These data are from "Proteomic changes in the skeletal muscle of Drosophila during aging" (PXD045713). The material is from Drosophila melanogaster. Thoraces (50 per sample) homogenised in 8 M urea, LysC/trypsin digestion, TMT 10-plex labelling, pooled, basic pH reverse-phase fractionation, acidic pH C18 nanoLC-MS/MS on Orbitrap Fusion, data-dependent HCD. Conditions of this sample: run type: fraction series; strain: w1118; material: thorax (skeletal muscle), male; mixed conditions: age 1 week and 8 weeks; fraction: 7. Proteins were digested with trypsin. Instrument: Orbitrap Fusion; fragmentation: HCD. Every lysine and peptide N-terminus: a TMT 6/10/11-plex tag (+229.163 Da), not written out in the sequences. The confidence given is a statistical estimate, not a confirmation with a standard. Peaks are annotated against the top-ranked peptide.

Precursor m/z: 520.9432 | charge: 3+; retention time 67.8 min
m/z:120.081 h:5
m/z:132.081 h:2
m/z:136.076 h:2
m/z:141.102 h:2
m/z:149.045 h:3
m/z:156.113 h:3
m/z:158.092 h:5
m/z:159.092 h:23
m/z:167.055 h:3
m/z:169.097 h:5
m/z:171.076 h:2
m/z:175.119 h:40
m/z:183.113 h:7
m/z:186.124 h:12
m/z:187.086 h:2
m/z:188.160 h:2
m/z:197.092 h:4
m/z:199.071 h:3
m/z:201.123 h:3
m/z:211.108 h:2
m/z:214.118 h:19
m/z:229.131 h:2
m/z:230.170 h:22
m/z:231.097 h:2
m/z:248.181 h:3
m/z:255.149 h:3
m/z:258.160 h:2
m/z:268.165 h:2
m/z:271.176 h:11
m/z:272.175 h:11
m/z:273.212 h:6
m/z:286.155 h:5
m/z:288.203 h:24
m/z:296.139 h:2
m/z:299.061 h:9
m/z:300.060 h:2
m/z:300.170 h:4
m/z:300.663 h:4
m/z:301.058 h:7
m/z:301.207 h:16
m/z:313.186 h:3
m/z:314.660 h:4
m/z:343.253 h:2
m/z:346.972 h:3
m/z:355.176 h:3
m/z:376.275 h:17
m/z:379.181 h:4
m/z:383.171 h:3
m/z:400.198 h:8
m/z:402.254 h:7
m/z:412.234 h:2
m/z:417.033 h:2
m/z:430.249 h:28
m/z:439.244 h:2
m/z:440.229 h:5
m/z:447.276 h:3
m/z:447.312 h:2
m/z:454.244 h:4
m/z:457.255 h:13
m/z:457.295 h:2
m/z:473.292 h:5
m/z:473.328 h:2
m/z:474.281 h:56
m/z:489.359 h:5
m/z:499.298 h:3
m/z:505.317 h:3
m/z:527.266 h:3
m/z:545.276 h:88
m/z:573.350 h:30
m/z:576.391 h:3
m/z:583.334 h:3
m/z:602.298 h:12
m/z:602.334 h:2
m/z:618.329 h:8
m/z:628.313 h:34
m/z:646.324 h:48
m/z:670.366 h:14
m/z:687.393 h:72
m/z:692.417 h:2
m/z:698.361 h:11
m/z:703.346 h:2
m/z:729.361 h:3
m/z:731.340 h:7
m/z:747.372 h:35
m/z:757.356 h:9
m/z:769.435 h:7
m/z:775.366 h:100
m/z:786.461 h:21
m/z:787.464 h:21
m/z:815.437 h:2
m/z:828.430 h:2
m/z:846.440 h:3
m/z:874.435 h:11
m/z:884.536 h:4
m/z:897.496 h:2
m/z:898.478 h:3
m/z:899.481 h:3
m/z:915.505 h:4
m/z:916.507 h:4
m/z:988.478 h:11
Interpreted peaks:
175.119 → y1
288.203 → y2
474.281 → y3
573.350 → y4
687.393 → y5
786.461 → y6
915.505 → y7
301.207 → b1
430.249 → b2
545.276 → b3
646.324 → b4
775.366 → b5
874.435 → b6
988.478 → b7
158.092 → y1-17
271.176 → y2-17
457.255 → y3-17
229.131 → y3-17^2+
670.366 → y5-17
769.435 → y6-17
897.496 → y7-18
898.478 → y7-17
412.234 → b2-18
527.266 → b3-18
628.313 → b4-18
757.356 → b5-18
273.212 → a1
402.254 → a2
618.329 → a4
747.372 → a5
846.440 → a6
186.124 → int(VN-28)
214.118 → int(VN)
231.097 → int(TE)
258.160 → int(VW-28)
272.175 → int(WI-28)
286.155 → int(VW)
300.170 → int(WI)
313.186 → int(VNV)
400.198 → int(NVW)
159.092 → W immonium
230.170 → whole tag
787.464 → y6 13C
899.481 → y7-17 13C
916.507 → y7 13C
Plausible peptides:
1. AEDTEVNVWIR: near certain
PTMs: only the fixed ones
Elemental formula: C66[13C]4H110N17[15N]O22
Intensity explained: 80%
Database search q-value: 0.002
Measured neutral mass: 1559.808 Da